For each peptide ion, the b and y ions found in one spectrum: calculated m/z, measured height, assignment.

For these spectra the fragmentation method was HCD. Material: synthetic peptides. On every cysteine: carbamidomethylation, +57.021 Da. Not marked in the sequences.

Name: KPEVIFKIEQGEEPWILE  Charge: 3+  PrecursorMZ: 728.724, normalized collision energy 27
148.060 [32] [y1]
226.155 [3] [b2]
261.145 [77] [y2]
374.229 [4] [y3]
454.266 [4] [b4]
567.350 [5] [b5]
657.361 [3] [y5]
699.885 [4] [b12++]
714.419 [7] [b6]
764.406 [29] [b13++]
812.933 [22] [b14++]
905.972 [100] [b15++]
962.514 [79] [b16++]
1019.056 [8] [b17++]
1028.536 [3] [y17++]

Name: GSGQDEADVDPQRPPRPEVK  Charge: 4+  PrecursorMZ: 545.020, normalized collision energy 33
145.061 [18] [b2]
147.113 [7] [y1]
202.082 [1] [b3]
246.181 [13] [y2]
401.903 [21] [y10+++]
440.246 [2] [y11+++]
445.168 [1] [b5]
473.269 [6] [y12+++]
511.611 [4] [y13+++]
535.290 [11] [y14+++]
578.304 [7] [y15+++]
602.352 [100] [y10++]
616.646 [6] [y16+++]
659.865 [22] [y11++]
677.656 [6] [b19+++]
678.340 [6] [y18+++]
709.399 [23] [y12++]
766.913 [46] [y13++]
802.431 [51] [y14++]
822.483 [3] [y7]
866.952 [17] [y15++]
924.466 [8] [y16++]

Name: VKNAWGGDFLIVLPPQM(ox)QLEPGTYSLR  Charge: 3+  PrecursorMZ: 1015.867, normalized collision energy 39
175.119 [23] [y1]
228.171 [4] [b2]
288.203 [4] [y2]
342.214 [2] [b3]
375.235 [6] [y3]
397.214 [2] [y7++]
413.251 [4] [b4]
538.298 [7] [y4]
599.330 [3] [b5]
639.346 [3] [y5]
656.352 [2] [b6]
696.367 [6] [y6]
713.373 [2] [b7]
768.380 [3] [y13++]
793.420 [100] [y7]
816.906 [12] [y14++]
828.400 [7] [b8]
922.463 [21] [y8]
975.468 [9] [b9]
1035.547 [16] [y9]
1088.552 [12] [b10]
1163.605 [12] [y10]
1201.636 [6] [b11]
1300.705 [2] [b12]
1310.641 [1] [y11]
1473.763 [3] [y26++]
1535.752 [2] [y13]
1632.805 [2] [y14]

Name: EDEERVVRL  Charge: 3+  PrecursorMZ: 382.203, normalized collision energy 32
132.102 [9] [y1]
245.077 [8] [b2]
288.203 [32] [y2]
321.724 [53] [y5++]
386.245 [100] [y6++]
387.271 [67] [y3]
450.767 [99] [y7++]
486.340 [43] [y4]
508.280 [80] [y8++]

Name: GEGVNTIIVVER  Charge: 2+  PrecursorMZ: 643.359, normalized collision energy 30
175.119 [12] [y1]
187.071 [15] [b2]
244.093 [34] [b3]
304.162 [10] [y2]
343.161 [11] [b4]
403.230 [16] [y3]
457.204 [2] [b5]
472.282 [1] [y8++]
502.298 [32] [y4]
558.252 [3] [b6]
615.382 [88] [y5]
671.336 [3] [b7]
728.466 [40] [y6]
829.514 [40] [y7]
943.557 [100] [y8]
1042.625 [4] [y9]
1099.647 [13] [y10]

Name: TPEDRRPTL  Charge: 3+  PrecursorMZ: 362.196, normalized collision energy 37
132.102 [22] [y1]
199.108 [59] [b2]
233.150 [12] [y2]
321.706 [100] [y5++]
330.202 [25] [y3]
378.193 [20] [b6++]
379.219 [63] [y6++]
426.720 [15] [b7++]
443.741 [95] [y7++]
486.303 [19] [y4]
492.267 [88] [y8++]
642.405 [4] [y5]
852.432 [9] [b7]
886.474 [2] [y7]